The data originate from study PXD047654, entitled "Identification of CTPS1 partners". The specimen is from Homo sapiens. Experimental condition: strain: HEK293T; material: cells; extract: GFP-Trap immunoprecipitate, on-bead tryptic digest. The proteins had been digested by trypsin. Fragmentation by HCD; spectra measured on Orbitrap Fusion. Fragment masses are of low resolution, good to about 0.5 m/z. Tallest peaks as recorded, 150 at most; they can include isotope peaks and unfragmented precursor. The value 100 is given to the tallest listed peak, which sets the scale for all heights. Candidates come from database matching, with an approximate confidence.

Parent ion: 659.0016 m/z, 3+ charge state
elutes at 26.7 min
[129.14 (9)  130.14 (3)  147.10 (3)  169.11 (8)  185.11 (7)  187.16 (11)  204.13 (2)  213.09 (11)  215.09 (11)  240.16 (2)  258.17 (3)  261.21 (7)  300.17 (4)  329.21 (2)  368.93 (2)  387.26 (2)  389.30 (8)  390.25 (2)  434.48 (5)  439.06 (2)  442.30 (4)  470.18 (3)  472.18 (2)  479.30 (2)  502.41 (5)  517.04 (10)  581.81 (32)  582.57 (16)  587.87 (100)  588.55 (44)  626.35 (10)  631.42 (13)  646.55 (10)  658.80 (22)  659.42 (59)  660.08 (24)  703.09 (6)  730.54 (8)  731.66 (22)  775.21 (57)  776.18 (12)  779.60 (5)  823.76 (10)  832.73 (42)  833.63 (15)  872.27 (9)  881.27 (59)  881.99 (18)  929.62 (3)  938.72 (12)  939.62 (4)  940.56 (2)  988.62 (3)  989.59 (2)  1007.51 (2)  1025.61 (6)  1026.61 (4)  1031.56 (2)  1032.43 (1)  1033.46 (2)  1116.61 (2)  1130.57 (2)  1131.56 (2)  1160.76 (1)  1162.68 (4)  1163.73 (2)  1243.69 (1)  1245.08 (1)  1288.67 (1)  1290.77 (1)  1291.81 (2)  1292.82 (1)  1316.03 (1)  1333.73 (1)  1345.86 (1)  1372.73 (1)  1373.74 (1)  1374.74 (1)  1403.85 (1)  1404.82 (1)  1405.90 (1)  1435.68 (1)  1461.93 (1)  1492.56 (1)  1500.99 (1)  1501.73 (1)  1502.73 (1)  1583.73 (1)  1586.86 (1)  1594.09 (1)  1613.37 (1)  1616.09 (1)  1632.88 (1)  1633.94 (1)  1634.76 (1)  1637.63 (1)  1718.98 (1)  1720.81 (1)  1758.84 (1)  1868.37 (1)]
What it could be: {"VDPDSGLEHSAHVLEKGGK": 0.99}
Modified residues: none | Theoretical neutral mass: 1973.9807 Da | Error: +1.2 ppm | Intensity explained: 60% | Bonds covered: 16 of 18 | From protein: Poly [ADP-ribose] polymerase 1 (PARP1, P09874) | Location: 533-551 | Precursor neutral mass: 1973.983 Da
Peaks accounted for: 587.87 is y(17)+++, 881.27 is y(17)++, 775.21 is y(15)++, 832.73 is y(16)++, 581.81 is y(11)++, 731.66 is y(14)++, 631.42 is y(6)+, 938.72 is y(18)++ or y(9)+, 215.09 is b(2)+, 187.16 is a(2)+ or y(2)-NH3+, 626.35 is y(18)+++, 517.04 is y(15)+++, 646.55 is y(12)++, 823.76 is y(16)-H2O++ or y(16)-NH3++, 872.27 is y(17)-H2O++, 129.14 is y(1)-H2O+, 389.30 is y(4)+, 730.54 is y(7)+, 261.21 is y(3)+, 1025.61 is y(10)+, 703.09 is y(13)++, 434.48 is y(8)++, 1162.68 is y(11)+, 1026.61 is y(10)+ M+1, 147.10 is y(1)+, 470.18 is y(9)++, 929.62 is y(18)-H2O++, 390.25 is y(4)+ M+1, 1163.73 is y(11)+ M+1, 1291.81 is y(12)+, 1292.82 is y(12)+ M+1